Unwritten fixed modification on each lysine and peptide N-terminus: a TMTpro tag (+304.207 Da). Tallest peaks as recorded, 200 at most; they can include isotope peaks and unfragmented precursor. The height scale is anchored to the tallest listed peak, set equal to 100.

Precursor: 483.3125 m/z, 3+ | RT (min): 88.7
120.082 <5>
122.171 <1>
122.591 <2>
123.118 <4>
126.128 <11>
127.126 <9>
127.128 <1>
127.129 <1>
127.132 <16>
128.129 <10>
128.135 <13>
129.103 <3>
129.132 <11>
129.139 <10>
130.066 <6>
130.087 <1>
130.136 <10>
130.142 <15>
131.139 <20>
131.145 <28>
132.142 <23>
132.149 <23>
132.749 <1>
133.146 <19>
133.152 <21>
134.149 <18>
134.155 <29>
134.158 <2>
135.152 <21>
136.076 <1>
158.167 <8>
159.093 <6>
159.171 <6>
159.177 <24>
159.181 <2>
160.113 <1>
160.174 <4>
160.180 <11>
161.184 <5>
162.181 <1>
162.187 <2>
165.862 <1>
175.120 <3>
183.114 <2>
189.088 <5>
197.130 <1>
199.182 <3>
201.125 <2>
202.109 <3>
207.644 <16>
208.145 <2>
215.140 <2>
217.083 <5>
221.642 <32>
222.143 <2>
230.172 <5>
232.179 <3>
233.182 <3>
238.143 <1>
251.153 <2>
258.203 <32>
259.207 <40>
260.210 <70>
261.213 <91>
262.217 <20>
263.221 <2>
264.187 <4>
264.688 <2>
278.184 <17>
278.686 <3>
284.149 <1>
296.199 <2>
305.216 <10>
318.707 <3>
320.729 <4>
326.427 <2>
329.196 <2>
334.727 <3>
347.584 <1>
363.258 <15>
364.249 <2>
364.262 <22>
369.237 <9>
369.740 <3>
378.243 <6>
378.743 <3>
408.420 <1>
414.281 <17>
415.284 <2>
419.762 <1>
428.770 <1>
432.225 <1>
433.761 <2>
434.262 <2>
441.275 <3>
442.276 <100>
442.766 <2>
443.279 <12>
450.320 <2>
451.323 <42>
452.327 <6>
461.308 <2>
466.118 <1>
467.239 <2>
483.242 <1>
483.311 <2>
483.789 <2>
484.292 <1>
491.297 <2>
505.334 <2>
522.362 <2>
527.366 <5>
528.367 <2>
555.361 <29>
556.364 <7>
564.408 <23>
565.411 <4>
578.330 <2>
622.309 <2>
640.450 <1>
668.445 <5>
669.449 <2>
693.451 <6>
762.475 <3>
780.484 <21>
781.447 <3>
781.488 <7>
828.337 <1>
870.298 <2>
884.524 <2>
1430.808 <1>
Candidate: HLLSELK
Conf.: 0.85
Also possible: HLISEIK, probability 0.10
Monoisotopic mass: 1446.9055 Da; Error: +7.0 ppm; Share of listed intensity explained: 59%; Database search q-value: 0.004; Order taken from the database: none
Explained peaks, assuming the first: reporter at 126.128, reporter at 127.126, reporter at 127.128, reporter at 127.129, reporter at 127.132, reporter at 128.129, reporter at 128.135, reporter at 129.132, reporter at 129.139, reporter at 130.136, reporter at 130.142, reporter at 131.139, reporter at 131.145, reporter at 132.142, reporter at 132.149, reporter at 133.146, reporter at 133.152, reporter at 134.149, reporter at 134.155, reporter at 134.158, reporter at 135.152, int LS-H2O at 183.114, int SE-CO at 189.088, int LS at 201.125, int SE at 217.083, b1²⁺ at 221.642, b1²⁺ iso1 at 222.143, b2²⁺ at 278.184, b2²⁺ iso1 at 278.686, whole tag at 305.216, b3²⁺ at 334.727, b4-H2O²⁺ at 369.237, b4-H2O²⁺ iso1 at 369.740, b4²⁺ at 378.243, b4²⁺ iso1 at 378.743, a1 at 414.281, a1 iso1 at 415.284, b5-H2O²⁺ at 433.761, b5-H2O²⁺ iso1 at 434.262, b1 at 442.276, b5²⁺ at 442.766, b1 iso1 at 443.279, y1 at 451.323, y1 iso1 at 452.327, precursor³⁺ at 483.311, a2 at 527.366, a2 iso1 at 528.367, b2 at 555.361, b2 iso1 at 556.364, y2 at 564.408, y2 iso1 at 565.411, a3 at 640.450, b3 at 668.445, b3 iso1 at 669.449, y3 at 693.451, y4-H2O at 762.475, y4 at 780.484, y4 iso1 at 781.488, b5 at 884.524

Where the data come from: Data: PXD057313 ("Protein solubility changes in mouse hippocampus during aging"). Species of origin: Mus musculus. Proteolysis was carried out with trypsin. Mass spectrometer: Orbitrap Exploris 480. Fragmentation method: HCD.